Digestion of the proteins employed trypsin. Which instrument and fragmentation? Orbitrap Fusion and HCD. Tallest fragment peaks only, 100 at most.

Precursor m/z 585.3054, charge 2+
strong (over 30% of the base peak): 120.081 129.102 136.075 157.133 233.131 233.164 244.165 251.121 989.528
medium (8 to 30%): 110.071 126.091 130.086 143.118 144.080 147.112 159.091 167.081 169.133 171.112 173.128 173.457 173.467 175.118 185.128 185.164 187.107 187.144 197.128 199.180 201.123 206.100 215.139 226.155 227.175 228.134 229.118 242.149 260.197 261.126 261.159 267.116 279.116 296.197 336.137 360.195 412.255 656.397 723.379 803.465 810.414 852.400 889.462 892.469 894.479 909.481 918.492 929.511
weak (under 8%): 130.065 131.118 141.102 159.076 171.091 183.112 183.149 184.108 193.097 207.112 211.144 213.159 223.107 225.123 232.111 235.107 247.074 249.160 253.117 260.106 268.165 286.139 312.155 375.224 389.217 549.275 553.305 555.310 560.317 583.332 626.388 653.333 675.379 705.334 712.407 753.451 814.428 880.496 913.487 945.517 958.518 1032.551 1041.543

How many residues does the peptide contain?
The peptide has 9 residues.

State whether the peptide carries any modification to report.
Yes, it is modified: oxidation on M1.

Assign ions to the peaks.
136.075: immonium Y, 233.131: a2, 129.102: y1-H2O, 810.414: y6, 909.481: y7, 147.112: y1, 261.126: b2, 360.195: b3, 159.091: immonium W, 130.086: y1-NH3, 197.128: b2-CH4SO, 296.197: b3-CH4SO, 723.379: y5, 260.197: y2, 553.305: parent-CH4SO++, 560.317: y4

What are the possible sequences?
M(+15.99)LVSYNWLK, very strong